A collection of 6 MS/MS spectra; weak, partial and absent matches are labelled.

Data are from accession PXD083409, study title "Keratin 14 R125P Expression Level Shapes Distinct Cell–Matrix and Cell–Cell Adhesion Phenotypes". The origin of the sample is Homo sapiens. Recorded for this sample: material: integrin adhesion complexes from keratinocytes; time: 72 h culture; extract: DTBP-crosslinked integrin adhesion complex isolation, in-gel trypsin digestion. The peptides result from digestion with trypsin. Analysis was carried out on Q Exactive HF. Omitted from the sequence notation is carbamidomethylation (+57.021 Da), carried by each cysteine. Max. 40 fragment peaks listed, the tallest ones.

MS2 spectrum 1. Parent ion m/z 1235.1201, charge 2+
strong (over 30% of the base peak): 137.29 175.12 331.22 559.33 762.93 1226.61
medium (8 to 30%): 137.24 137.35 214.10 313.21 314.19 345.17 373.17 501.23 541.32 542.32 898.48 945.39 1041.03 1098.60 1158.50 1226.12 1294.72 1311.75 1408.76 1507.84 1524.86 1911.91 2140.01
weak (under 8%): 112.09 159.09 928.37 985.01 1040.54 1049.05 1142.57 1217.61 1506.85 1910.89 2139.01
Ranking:
- WWQSQNDVNPVSLQLDLDRR: 0.90
Error: +2.4 ppm; Source protein: Laminin subunit beta-3 (LAMB3, Q13751); Protein positions: 94-113; Protein's organism: Homo sapiens
Peak labels: 331.22 [y2], 1226.61 [parent-NH3 2+], 175.12 [y1], 559.33 [y4], 762.93 [y13 2+], 1226.12 [parent-H2O 2+], 1294.72 [y11-NH3], 1524.86 [y13], 541.32 [y4-H2O], 945.39 [b7], 1408.76 [y12-NH3], 1098.60 [y9-NH3], 373.17 [b2], 313.21 [y2-H2O], 501.23 [b3], 345.17 [a2], 1158.50 [b9], 2140.01 [b18 iso1], 1507.84 [y13-NH3], 1311.75 [y11], 898.48 [y7-NH3], 314.19 [y2-NH3], 159.09 [immonium W], 1040.54 [y18-NH3 2+], 1049.05 [y18 2+], 2139.01 [b18], 985.01 [y17 2+], 1506.85 [y13-H2O], 112.09 [immonium R-NH3], 928.37 [b7-NH3]

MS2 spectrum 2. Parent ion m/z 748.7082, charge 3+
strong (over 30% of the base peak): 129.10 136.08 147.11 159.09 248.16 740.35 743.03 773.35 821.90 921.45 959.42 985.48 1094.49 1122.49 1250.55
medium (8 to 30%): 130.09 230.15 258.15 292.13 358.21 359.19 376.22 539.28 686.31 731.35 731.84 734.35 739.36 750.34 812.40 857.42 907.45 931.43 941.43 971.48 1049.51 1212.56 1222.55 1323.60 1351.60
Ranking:
- MQEEVVRREEAAVDAQQQK: 0.90
Error: +2.8 ppm; Source protein: Plectin (PLEC, Q15149); Protein positions: 1534-1552; Protein's organism: Homo sapiens
Peak labels: 821.90 [b14 2+], 129.10 [y1-H2O], 147.11 [y1], 921.45 [b16 2+], 985.48 [b17 2+], 743.03 [parent-NH3 3+], 130.09 [y1-NH3], 857.42 [b15 2+], 1049.51 [b18 2+], 258.15 [y2-NH3]

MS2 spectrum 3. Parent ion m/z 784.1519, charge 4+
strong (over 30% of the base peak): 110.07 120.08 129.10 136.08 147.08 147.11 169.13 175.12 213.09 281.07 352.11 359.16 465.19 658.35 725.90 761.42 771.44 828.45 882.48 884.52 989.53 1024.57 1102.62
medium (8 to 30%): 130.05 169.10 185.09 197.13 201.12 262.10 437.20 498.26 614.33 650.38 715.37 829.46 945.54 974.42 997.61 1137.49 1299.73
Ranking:
- NIHVNHIPVPVTEALEVQGPVSLNGCPDQ: 0.90
Error: +3.9 ppm; Source protein: Laminin subunit alpha-3 (LAMA3, Q16787); Protein positions: 3305-3333; Protein's organism: Homo sapiens
Peak labels: 359.16 [y3], 761.42 [b14 2+], 1024.57 [b9], 828.45 [b7], 147.08 [y1], 882.48 [b16 2+], 725.90 [b13 2+], 110.07 [immonium H], 715.37 [b6], 498.26 [internal PVTEA], 262.10 [y2], 130.05 [y1-NH3]

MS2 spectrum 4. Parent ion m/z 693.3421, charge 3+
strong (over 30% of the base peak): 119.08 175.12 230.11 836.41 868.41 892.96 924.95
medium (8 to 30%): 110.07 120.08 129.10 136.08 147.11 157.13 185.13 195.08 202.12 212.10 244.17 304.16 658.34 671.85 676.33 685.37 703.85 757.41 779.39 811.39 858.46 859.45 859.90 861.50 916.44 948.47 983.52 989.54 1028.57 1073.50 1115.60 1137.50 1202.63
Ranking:
- TQINSQLRPMM[Oxidation]SELEER: 0.60
- TQINSQLRPM[Oxidation]MSELEER: 0.30
The fragments leave the site open.
Source protein: Laminin subunit gamma-2 (LAMC2, Q13753); Protein positions: 1132-1148; Protein's organism: Homo sapiens
Peak labels (top candidate): 230.11 [b2], 892.96 [y15-CH4SO 2+], 924.95 [y15 2+], 836.41 [y14-CH4SO 2+], 868.41 [y14 2+], 175.12 [y1], 779.39 [y13-CH4SO 2+], 811.39 [y13 2+], 304.16 [y2], 1073.50 [y9-CH4SO], 703.85 [y11 2+], 916.44 [y15-NH3 2+], 212.10 [b2-H2O], 671.85 [y11-CH4SO 2+], 1137.50 [y9], 859.90 [y14-NH3 2+], 202.12 [a2]

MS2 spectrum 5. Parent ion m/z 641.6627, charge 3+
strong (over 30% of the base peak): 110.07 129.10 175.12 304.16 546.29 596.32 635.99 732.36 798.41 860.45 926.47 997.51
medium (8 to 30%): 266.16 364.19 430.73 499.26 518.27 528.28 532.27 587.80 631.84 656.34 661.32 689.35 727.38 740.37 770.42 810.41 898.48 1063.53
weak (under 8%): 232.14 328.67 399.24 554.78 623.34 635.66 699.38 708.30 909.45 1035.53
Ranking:
- RLEEQAAQHKADIEER: 0.99
Error: +2.9 ppm; Source protein: Plectin (PLEC, Q15149); Protein positions: 2016-2031; Protein's organism: Homo sapiens
Peak labels: 732.36 [y6], 110.07 [immonium H], 926.47 [b8], 860.45 [y7], 596.32 [b10 2+], 304.16 [y2], 635.99 [parent-NH3 3+], 798.41 [b7], 175.12 [y1], 546.29 [y4], 997.51 [y8], 499.26 [y8 2+], 898.48 [a8], 727.38 [b6], 661.32 [y5], 689.35 [b12 2+], 656.34 [b5], 1063.53 [b9], 266.16 [internal HK], 810.41 [b14 2+], 532.27 [b9 2+], 770.42 [a7], 631.84 [b11 2+], 364.19 [b6 2+], 587.80 [b10-NH3 2+], 528.28 [b4], 430.73 [y7 2+], 635.66 [parent-H2O 3+], 1035.53 [a9], 554.78 [y9-NH3 2+], 909.45 [b8-NH3], 328.67 [b5 2+], 699.38 [a6], 399.24 [b3]

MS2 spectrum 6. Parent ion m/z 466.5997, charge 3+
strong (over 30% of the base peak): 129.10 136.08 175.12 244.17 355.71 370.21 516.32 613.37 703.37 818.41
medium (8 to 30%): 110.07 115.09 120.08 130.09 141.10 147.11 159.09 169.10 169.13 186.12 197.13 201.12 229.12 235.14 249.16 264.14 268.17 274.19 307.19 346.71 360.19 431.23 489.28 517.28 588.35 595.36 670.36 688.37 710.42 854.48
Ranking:
- APVYLGSPPSGKPK: 0.99
Error: +4.2 ppm; Source protein: Laminin subunit alpha-3 (LAMA3, Q16787); Protein positions: 3104-3117; Protein's organism: Homo sapiens
Peak labels: 613.37 [y6], 129.10 [y1-H2O], 355.71 [y7 2+], 244.17 [y2], 136.08 [immonium Y], 370.21 [internal PSGK], 516.32 [y5], 169.10 [b2], 710.42 [y7], 141.10 [a2], 186.12 [internal GK], 197.13 [internal PV], 169.13 [internal PV-CO], 360.19 [internal PVY], 670.36 [b7-H2O], 147.11 [y1], 307.19 [y6 2+], 346.71 [y7-H2O 2+], 431.23 [b4], 854.48 [y9], 268.17 [b3], 595.36 [y6-H2O], 688.37 [b7], 130.09 [y1-NH3]